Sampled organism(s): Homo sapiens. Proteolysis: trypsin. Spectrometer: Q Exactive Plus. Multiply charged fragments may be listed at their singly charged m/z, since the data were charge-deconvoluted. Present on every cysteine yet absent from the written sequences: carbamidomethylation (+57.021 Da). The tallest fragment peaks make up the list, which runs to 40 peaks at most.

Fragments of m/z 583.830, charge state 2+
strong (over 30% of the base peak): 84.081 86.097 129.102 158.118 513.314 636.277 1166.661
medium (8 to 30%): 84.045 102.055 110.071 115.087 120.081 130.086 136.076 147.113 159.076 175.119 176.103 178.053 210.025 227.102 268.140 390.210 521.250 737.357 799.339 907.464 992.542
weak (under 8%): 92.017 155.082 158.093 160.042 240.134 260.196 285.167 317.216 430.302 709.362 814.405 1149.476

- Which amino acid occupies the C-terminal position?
  The residue is lysine (K).

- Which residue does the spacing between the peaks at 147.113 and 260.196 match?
  The gap equals 113.083 and corresponds to leucine or isoleucine (L/I), which has a residue mass of 113.084.

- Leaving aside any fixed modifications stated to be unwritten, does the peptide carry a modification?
  No, none to report.

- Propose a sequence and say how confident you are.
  {"QRPEPELGLK": 0.99}

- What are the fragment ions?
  {"84.045": "imm(E-H2O)", "84.081": "imm(K-NH3)", "86.097": "imm(L/I)", "102.055": "imm(E)", "129.102": "y1-H2O", "130.086": "y1-NH3", "147.113": "y1", "260.196": "y2", "268.140": "b2-NH3", "285.167": "b2", "317.216": "y3", "430.302": "y4", "709.362": "a6", "737.357": "b6", "907.464": "b8"}

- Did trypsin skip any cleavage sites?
  There are none.